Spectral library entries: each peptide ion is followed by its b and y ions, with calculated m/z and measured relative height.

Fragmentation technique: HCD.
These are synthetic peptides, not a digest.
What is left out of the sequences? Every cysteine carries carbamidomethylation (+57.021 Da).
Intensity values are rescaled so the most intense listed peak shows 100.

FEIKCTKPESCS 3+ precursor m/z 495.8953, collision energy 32
106.050 (69) = y1
266.081 (12) = y2
277.118 (100) = b2
390.191 (13) = b6^2
502.765 (3) = b8^2
548.742 (8) = y9^2
567.287 (10) = b9^2
579.208 (10) = y5
610.803 (18) = b10^2
678.328 (12) = b5
779.376 (14) = b6
907.471 (12) = b7
968.381 (7) = y8

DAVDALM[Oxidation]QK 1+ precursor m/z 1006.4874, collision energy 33
147.113 (8) = y1
187.071 (23) = b2
275.171 (26) = y2
286.140 (39) = b3
401.167 (41) = b4
422.207 (93) = y3
472.204 (100) = b5
535.291 (31) = y4
585.288 (52) = b6
606.328 (43) = y5
721.355 (19) = y6
732.323 (15) = b7
820.423 (5) = y7
891.460 (11) = y8

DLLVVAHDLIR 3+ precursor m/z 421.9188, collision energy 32
175.119 (25) = y1
229.118 (45) = b2
288.203 (8) = y2
327.190 (90) = y5^2
342.202 (5) = b3
362.709 (67) = y6^2
401.287 (36) = y3
412.243 (55) = y7^2
461.777 (29) = y8^2
516.314 (57) = y4
518.319 (16) = y9^2
653.373 (57) = y5
724.410 (100) = y6
823.478 (81) = y7
922.547 (4) = y8

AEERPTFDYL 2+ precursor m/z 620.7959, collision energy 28
132.102 (12) = y1
201.087 (7) = b2
295.165 (17) = y2
330.130 (1) = b3
342.669 (1) = b6^2
410.192 (1) = y3
416.203 (1) = b7^2
473.717 (8) = b8^2
486.231 (7) = b4
555.249 (7) = b9^2
557.261 (1) = y4
684.331 (5) = b6
755.361 (2) = y6
831.400 (10) = b7
946.427 (100) = b8
1040.505 (7) = y8
1109.490 (29) = b9
1169.547 (1) = y9

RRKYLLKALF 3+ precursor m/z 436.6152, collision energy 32
157.108 (2) = b2^2
166.086 (60) = y1
221.156 (2) = b3^2
279.170 (12) = y2
359.230 (5) = b5^2
415.772 (16) = b6^2
479.819 (93) = b7^2
498.318 (10) = y8^2
515.338 (100) = b8^2
571.880 (39) = b9^2
591.386 (2) = y5
717.452 (1) = b5
830.536 (4) = b6

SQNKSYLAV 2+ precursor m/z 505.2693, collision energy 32
118.086 (100) = y1
189.123 (84) = y2
216.098 (47) = b2
302.207 (3) = y3
330.141 (10) = b3
354.669 (4) = b6^2
458.236 (12) = b4
545.268 (13) = b5
708.331 (45) = b6
794.441 (15) = y7
821.415 (33) = b7
892.452 (13) = b8

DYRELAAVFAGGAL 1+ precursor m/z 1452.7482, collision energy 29
435.199 (3) = b3
535.287 (3) = y6
564.241 (4) = b4
677.325 (2) = b5
748.362 (2) = b6
819.400 (3) = b7
918.468 (5) = b8
1065.536 (3) = b9
1136.573 (3) = b10
1174.658 (2) = y12
1193.595 (3) = b11
1250.616 (2) = b12
1321.654 (5) = b13
1337.721 (100) = y13

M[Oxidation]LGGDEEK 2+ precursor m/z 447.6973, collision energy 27
147.113 (42) = y1
261.127 (20) = b2
276.155 (13) = y2
318.148 (6) = b3
405.198 (10) = y3
577.246 (9) = y5
634.268 (100) = y6
747.352 (18) = y7

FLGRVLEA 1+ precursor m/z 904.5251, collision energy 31
261.160 (49) = b2
474.282 (86) = b4
573.351 (23) = b5
686.435 (22) = b6
815.477 (100) = b7

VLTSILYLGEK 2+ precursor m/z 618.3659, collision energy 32
147.113 (22) = y1
213.160 (79) = b2
276.155 (4) = y2
314.207 (16) = b3
333.177 (25) = y3
401.239 (6) = b4
418.250 (1) = y7^2
446.261 (23) = y4
512.290 (3) = y9^2
514.324 (2) = b5
609.324 (38) = y5
722.408 (51) = y6
835.492 (19) = y7
922.524 (31) = y8
1023.572 (100) = y9
1136.656 (8) = y10

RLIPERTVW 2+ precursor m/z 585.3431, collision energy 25
205.097 (56) = y1
304.166 (12) = y2
383.240 (29) = b6^2
383.277 (20) = b3
405.213 (14) = y3
433.764 (20) = b7^2
483.298 (100) = b8^2
561.314 (41) = y4
609.372 (42) = b5
787.410 (55) = y6
900.494 (28) = y7
1013.578 (58) = y8

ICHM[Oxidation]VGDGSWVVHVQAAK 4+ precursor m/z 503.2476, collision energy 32
145.097 (5) = y3^2
147.113 (80) = y1
218.150 (30) = y2
279.612 (22) = b4^2
289.187 (17) = y3
327.190 (53) = y6^2
329.146 (8) = b5^2
376.724 (31) = y7^2
411.181 (38) = b3
417.246 (37) = y4
426.259 (25) = y8^2
516.314 (50) = y5
519.298 (41) = y9^2
558.216 (25) = b4
579.623 (9) = y16^3
591.325 (44) = y11^2
632.966 (35) = y17^3
648.838 (18) = y12^2
653.373 (87) = y6
657.285 (8) = b5
677.349 (38) = y13^2
752.441 (100) = y7
829.333 (10) = b7
851.510 (35) = y8
886.355 (9) = b8
973.387 (9) = b9

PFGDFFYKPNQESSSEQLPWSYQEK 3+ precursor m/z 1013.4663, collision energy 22
147.113 (3) = y1
245.128 (9) = b2
276.155 (3) = y2
302.150 (3) = b3
404.214 (6) = y3
417.177 (12) = b4
469.224 (9) = y7^2
525.766 (4) = y8^2
564.245 (6) = b5
567.277 (7) = y4
654.309 (10) = y5
654.317 (10) = y10^2
711.314 (6) = b6
735.838 (3) = b12^2
822.870 (4) = b14^2
840.389 (6) = y6
874.377 (12) = b7
913.416 (5) = y15^2
930.907 (10) = b16^2
937.441 (100) = y7
994.937 (28) = b17^2
1002.472 (16) = b8
1018.963 (13) = y17^2
1050.526 (12) = y8
1051.479 (51) = b18^2
1083.011 (7) = y18^2
1164.543 (9) = y19^2
1178.584 (9) = y9
1238.077 (6) = y20^2
1307.627 (5) = y10
1311.611 (8) = y21^2
1394.659 (5) = y11